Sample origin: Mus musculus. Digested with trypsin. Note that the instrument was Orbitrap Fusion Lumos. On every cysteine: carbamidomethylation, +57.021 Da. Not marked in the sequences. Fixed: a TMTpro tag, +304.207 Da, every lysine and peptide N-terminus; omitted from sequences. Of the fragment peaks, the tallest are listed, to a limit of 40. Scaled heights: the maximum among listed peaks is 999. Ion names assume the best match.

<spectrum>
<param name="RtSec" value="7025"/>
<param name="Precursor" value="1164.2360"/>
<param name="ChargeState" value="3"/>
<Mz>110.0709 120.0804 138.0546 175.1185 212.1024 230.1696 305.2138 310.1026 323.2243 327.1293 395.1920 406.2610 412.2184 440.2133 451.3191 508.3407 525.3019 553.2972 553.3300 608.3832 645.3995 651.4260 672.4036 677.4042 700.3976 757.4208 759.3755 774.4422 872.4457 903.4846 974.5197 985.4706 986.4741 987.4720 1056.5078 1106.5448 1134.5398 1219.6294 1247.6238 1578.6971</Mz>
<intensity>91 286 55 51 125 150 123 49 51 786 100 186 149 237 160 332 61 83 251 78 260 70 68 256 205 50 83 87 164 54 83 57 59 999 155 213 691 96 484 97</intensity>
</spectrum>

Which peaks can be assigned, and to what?
451.3191: y1 +K, 508.3407: y2 +G, 645.3995: y3 +H, 774.4422: y4 +E, 903.4846: y5 +E, 974.5197: y6 +A, 1578.6971: y11, 406.2610: b1 +T, 553.3300: b2 +F, 700.3976: b3 +F, 757.4208: b4 +G, 872.4457: b5 +D, 987.4720: b6 +D, 1134.5398: b7 +F, 1247.6238: b8 +I, 672.4036: a3, 1106.5448: a7, 1219.6294: a8, 212.1024: internal PN, 327.1293: internal PND, 440.2133: internal IPND, 553.2972: internal PNDIL, 110.0709: imm(H), 120.0804: imm(F), 305.2138: intact tag

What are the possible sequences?
1) TFFGDDFIPNDILIGCEEEAEEHGK | 0.99

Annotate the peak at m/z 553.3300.
The ion at m/z 553.3300 is b2, corresponding to the first 2 residues (TF), charge 1+.

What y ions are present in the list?
y1, y2, y3, y4, y5, y6 and y11.

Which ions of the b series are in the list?
b1, b2, b3, b4, b5, b6, b7 and b8.